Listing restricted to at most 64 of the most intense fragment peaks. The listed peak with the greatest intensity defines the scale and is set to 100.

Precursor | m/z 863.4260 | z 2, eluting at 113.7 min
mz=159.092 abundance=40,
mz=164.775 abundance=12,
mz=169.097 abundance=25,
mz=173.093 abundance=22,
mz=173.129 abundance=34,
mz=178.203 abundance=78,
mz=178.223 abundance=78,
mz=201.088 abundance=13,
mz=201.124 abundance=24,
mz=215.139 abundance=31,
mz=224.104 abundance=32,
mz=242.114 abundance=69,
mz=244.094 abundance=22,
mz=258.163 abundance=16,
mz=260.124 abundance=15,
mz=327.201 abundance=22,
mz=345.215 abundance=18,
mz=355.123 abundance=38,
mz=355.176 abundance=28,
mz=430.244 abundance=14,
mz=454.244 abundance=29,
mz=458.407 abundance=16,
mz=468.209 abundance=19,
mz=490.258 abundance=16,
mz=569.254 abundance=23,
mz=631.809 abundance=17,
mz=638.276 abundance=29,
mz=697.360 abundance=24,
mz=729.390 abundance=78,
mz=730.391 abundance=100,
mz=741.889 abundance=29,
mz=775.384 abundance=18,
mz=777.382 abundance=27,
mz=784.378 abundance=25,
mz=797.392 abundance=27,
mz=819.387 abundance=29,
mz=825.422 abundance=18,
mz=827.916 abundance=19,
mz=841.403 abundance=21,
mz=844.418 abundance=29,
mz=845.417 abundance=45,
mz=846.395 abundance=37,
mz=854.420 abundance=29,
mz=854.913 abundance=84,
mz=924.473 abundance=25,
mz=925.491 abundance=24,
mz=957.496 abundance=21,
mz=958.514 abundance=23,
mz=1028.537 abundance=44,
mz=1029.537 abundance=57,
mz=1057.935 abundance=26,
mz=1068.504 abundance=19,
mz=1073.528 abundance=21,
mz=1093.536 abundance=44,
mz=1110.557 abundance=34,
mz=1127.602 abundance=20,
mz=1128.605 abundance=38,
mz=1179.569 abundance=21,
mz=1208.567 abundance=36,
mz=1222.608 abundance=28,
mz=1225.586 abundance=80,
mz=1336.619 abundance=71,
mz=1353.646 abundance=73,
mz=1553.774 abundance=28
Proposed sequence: ATSIQDWVQKTIAEN + a sodium ion in place of a proton (+21.982 Da) (site open), probability 0.90
Precursor neutral mass: 1724.837 Da
Explained peaks:
355.12,y3
468.21,y4
569.25,y5
697.36,y6
825.42,y7
924.47,y8
1110.56,y9
1225.59,y10
1353.65,y11
1553.77,y13
777.38,y13++
827.92,y14++
173.09,b2
260.12,b3
797.39,b14++
1093.54,y9-NH3
1208.57,y10-NH3
1336.62,y11-NH3
819.39,y14-NH3++
242.11,b3-H2O
784.38,b7-H2O
854.42,prec-H2O++
854.91,prec-NH3++
173.13,internal-SI-CO
201.12,internal-SI
215.14,internal-TI
244.09,internal-QD
159.09,immonium W

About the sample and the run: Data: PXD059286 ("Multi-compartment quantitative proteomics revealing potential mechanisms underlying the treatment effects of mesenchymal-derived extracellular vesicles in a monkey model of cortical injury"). Sample species: Macaca mulatta. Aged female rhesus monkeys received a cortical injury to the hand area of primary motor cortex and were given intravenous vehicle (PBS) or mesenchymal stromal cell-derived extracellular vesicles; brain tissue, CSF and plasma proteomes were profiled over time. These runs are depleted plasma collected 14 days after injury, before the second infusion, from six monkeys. Conditions of this sample: material: depleted plasma; health: cortical injury of primary motor cortex; time: 14 days after injury (before second infusion). Digested with trypsin. MS2 spectra: HCD, acquired on Orbitrap Fusion Lumos.